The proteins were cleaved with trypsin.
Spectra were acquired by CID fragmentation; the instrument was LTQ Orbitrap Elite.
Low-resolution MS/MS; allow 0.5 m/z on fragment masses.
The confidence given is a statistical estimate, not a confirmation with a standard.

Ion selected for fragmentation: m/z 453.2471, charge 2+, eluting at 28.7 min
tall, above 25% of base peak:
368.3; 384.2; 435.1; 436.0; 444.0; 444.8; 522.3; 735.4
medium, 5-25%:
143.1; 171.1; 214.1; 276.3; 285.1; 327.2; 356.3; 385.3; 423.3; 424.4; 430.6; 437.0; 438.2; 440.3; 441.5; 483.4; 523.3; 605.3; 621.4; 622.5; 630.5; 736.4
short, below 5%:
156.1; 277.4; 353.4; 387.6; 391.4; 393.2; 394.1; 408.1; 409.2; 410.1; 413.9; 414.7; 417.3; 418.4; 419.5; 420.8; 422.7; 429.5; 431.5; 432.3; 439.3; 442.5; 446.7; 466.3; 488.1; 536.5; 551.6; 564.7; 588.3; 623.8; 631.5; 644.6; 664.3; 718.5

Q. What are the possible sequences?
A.
* GINVVM[Oxidation]TR (prob. 99%)

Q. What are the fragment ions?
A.
143.1  a2+
171.1  b2+
276.3  y2+
285.1  b3+
356.3  a4+
368.3  y6++
384.2  b4+
385.3  b4+ isotope
423.3  y3+
444.0  precursor-H2O++
466.3  b5-NH3+
483.4  b5+
522.3  y4+
523.3  y4+ isotope
621.4  y5+
622.5  y5+ isotope
630.5  b6+
631.5  b6+ isotope
735.4  y6+
736.4  y6+ isotope